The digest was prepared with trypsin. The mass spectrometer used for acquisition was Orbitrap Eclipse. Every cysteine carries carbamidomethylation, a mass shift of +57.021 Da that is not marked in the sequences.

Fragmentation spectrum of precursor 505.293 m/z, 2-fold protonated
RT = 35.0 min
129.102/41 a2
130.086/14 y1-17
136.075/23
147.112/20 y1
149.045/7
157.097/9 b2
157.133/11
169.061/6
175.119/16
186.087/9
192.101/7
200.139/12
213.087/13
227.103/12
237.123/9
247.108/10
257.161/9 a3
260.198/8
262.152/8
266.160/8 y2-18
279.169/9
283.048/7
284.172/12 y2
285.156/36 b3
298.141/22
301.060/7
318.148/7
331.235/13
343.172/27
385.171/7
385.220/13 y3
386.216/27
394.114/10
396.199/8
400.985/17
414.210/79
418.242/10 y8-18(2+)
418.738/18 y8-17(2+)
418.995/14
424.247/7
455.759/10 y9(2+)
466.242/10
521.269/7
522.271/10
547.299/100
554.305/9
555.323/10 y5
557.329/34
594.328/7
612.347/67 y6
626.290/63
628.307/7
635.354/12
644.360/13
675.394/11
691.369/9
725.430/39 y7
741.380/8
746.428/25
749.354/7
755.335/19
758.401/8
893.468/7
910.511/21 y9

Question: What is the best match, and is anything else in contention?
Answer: VGQIGGITHK, probability 99%

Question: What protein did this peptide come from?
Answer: endopeptidase La (Rv3194c, O53340), residues 274 to 283.